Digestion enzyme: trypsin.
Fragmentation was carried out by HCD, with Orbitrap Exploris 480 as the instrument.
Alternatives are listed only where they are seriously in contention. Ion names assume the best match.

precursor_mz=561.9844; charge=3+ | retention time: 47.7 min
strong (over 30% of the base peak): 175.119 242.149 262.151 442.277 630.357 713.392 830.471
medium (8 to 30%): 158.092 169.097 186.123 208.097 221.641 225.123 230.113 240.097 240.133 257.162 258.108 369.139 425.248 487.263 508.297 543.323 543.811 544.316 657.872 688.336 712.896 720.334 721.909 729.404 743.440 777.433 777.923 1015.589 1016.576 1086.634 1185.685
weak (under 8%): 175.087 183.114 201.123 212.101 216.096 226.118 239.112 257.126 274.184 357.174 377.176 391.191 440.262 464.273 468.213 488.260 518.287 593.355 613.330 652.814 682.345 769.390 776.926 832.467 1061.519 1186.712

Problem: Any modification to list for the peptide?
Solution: Yes, this peptide has carbamidomethylation on K7.

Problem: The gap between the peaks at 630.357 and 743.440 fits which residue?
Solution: They sit 113.083 apart, and that matches leucine or isoleucine (L/I) (residue mass 113.084).

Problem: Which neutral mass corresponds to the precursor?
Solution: Neutral mass: 1682.931 Da; formula: (m/z − 1.00728) × 3.

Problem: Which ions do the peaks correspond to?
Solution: 175.12: y1+ +R, 274.18: y2+ +V, 442.28: y4+ +PA, 221.64: y4++, 543.32: y5+ +T, 630.36: y6+ +S, 743.44: y7+ +L, 830.47: y8+ +S, 1015.59: y9+ +K(cam), 508.30: y9++, 1086.63: y10+ +A, 543.81: y10++, 1185.69: y11+ +V, 593.36: y11++, 657.87: y12++ +E, 721.91: y13++ +Q, 242.15: b2+ +IQ, 158.09: y1-NH3+, 257.16: y2-NH3+, 425.25: y4-NH3+, 613.33: y6-NH3+, 712.90: y13-H2O++, 713.39: y13-NH3++, 776.93: y14-H2O++, 225.12: b2-NH3+, 169.10: int(PA), 183.11: int(SL-H2O), 201.12: int(SL), 230.11: int(QE-CO), 240.10: int(QE-H2O), 257.13: int(QQ), 258.11: int(QE), 357.17: int(QEV)

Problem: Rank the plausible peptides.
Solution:
  IQQEVAK(cam)SLSTPAVR (good, 90%)